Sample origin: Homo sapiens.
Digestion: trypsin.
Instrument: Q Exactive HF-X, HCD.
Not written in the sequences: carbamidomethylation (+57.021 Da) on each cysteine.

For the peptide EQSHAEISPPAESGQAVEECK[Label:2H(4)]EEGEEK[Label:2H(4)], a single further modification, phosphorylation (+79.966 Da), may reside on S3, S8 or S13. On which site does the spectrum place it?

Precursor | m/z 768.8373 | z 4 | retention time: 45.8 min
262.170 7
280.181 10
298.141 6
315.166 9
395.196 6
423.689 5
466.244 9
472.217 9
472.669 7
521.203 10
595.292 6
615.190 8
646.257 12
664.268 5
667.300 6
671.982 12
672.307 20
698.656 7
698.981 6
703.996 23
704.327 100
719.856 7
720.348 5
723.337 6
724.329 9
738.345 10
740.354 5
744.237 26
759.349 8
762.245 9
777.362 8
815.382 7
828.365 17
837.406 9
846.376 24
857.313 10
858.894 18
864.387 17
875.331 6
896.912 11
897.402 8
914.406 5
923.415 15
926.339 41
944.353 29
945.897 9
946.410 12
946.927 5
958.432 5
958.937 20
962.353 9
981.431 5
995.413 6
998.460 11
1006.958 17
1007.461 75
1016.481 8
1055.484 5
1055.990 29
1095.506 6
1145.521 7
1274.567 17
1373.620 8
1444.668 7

Localization to S3 is in line with b6 at 762.245 and b7 at 875.331; localization to S8 is not. A fit to y19^3 at 704.327, y18^2 at 1007.461 and y19^2 at 1055.990 is obtained with S3 and not with S13. The modification sits at S3, so the peptide is EQS[Phospho]HAEISPPAESGQAVEECK[Label:2H(4)]EEGEEK[Label:2H(4)].

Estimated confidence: 0.99
Ions assigned:
280.181 → y2
466.244 → y4
595.292 → y5
724.329 → y6
1016.481 → y8
1145.521 → y9
1274.567 → y10
1373.620 → y11
1444.668 → y12
815.382 → y14^2
858.894 → y15^2
923.415 → y16^2
958.937 → y17^2
1007.461 → y18^2
671.982 → y18^3
1055.990 → y19^2
704.327 → y19^3
762.245 → b6
875.331 → b7
962.353 → b8
262.170 → y2-H2O
998.460 → y8-H2O
914.406 → y16-H2O^2
615.190 → b5-H2O
664.268 → b6-H3PO4
744.237 → b6-H2O
857.313 → b7-H2O
864.387 → b8-H3PO4
944.353 → b8-H2O
521.203 → b9-H2O^2
298.141 → internal PAE